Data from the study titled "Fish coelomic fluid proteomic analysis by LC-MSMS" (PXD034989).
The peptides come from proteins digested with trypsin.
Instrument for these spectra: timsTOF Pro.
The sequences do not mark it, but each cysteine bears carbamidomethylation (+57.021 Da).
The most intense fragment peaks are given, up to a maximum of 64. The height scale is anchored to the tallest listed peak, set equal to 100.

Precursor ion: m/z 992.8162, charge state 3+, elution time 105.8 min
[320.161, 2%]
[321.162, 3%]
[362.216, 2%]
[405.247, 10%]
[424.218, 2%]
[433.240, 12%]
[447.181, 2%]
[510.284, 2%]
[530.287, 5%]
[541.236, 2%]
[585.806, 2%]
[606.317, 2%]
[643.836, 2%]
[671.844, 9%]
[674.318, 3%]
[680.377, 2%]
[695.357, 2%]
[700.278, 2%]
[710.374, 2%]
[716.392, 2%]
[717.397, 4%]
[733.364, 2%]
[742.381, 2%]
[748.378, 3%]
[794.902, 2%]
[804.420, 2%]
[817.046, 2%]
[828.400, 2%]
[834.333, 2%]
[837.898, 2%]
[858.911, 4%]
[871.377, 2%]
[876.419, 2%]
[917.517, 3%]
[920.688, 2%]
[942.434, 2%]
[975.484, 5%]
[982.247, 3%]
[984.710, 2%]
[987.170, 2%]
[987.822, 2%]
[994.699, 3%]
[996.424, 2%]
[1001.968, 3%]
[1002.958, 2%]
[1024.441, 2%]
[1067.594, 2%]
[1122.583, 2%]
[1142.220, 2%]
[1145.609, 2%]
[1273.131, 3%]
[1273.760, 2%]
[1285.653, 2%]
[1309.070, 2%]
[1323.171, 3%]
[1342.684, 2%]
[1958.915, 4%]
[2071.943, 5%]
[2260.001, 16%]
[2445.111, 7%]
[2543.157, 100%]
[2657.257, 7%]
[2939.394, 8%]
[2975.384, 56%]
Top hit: QVAFSASLLTGGQEGSTGPFTSDTTLIYK
Probability: 60%
Other possibilities: anything else (40%)
Observed mass: 2975.427 Da
What each peak is: 405.25 -> y3-H2O, 585.81 -> y10-H2O++, 671.84 -> y12++, 674.32 -> b7-NH3, 804.42 -> b8, 858.91 -> y16++, 917.52 -> b9, 942.43 -> y18-H2O++, 987.17 -> precursor-NH3+++, 1285.65 -> y11, 1342.68 -> y12, 1958.92 -> y19
Probably mixed in: VGYIPSVGMAYYAEFALVETHCPTGSR (3+), giving 320.16 -> b3, 433.24 -> b4, 716.39 -> b7, 975.48 -> b10, 2071.94 -> y18, 2260.00 -> y20, 2543.16 -> y23